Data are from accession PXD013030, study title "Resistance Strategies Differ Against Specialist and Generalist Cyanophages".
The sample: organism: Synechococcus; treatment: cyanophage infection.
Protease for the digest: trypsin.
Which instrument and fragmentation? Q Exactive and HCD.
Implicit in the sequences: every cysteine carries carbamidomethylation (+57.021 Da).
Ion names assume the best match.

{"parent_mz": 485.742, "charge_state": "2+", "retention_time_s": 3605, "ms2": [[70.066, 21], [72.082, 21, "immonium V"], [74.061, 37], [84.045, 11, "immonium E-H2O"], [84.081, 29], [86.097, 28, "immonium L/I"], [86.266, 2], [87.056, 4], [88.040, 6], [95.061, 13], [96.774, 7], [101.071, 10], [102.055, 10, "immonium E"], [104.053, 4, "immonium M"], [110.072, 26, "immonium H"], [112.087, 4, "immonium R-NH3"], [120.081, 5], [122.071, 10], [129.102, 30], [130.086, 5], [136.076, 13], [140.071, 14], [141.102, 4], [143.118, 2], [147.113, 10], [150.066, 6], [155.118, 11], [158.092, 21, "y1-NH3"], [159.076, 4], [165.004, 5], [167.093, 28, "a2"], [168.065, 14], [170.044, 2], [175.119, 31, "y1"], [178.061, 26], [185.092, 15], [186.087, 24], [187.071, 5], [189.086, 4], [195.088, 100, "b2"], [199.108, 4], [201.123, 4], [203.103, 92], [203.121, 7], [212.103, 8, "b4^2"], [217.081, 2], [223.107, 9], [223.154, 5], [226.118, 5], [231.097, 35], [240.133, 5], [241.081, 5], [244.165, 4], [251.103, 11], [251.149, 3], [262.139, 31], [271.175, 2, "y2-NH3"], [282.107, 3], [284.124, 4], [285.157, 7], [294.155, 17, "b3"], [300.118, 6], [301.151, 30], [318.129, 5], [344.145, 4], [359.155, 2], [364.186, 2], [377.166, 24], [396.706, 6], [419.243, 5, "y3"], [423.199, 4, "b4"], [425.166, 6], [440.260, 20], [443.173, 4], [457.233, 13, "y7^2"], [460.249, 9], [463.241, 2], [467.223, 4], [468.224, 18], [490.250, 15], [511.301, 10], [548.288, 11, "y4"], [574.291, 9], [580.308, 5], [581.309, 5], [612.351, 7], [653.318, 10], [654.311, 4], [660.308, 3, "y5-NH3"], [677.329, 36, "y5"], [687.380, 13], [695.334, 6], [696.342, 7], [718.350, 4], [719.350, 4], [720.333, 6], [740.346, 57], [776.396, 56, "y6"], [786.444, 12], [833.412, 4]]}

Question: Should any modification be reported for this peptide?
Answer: No.

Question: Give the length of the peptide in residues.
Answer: Number of residues: 8.

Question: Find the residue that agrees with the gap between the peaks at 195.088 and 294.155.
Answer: A residue mass of 99.068, that of valine (V), matches the observed gap of 99.067.

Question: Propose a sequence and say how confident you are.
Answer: GHVEEMIR - 0.99
Probably mixed in: TESYIDDK, charge 2, m/z 485.72; its peaks: y1 147.113, b2 231.097, y2 262.139, b3 318.129, y3 377.166, y4 490.250, y5 653.318, y6 740.346